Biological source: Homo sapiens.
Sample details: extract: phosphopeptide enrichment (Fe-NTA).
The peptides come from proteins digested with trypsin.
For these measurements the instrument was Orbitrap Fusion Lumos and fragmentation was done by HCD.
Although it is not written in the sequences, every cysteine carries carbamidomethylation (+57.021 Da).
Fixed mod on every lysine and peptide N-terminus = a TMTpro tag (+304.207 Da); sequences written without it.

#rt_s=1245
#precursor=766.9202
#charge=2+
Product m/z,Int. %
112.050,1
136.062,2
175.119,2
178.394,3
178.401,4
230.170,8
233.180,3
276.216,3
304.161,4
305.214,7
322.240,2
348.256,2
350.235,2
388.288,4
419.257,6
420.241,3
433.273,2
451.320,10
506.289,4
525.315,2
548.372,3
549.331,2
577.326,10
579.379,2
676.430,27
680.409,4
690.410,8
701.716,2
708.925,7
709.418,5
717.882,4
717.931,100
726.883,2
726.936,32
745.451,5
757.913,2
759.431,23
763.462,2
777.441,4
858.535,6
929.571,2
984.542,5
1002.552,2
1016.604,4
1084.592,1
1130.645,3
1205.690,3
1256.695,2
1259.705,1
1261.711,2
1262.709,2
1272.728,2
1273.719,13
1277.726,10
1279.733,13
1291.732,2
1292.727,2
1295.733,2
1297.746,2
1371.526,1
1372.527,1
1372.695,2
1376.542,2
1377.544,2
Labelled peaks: 451.320 is y1; 579.379 is y2; 676.430 is y3; 419.257 is b1; 506.289 is b2; 577.326 is b3; 690.410 is b4; 745.451 is y4-H3PO4; 858.535 is y5-H3PO4; 929.571 is y6-H3PO4; 1016.604 is y7-H3PO4; 759.431 is b5-H3PO4; 984.542 is b7-H3PO4; 549.331 is a3; 717.931 is precursor-H3PO4²⁺; 757.913 is precursor-H2O²⁺; 305.214 is whole tag
Candidate: NSAIS(+79.97)PQK
Match probability: 0.99
Molecular formula: C51[13C]14H112N13[15N]4O22P
Monoisotopic mass: 1531.8257 Da
Error: +0.1 ppm
Share of listed intensity explained: 55%
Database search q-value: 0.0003
Protein: Zinc finger protein 644 (ZNF644, Q9H582)
Position in protein: 1185-1192
Observed mass: 1531.826 Da
Order taken from the database: none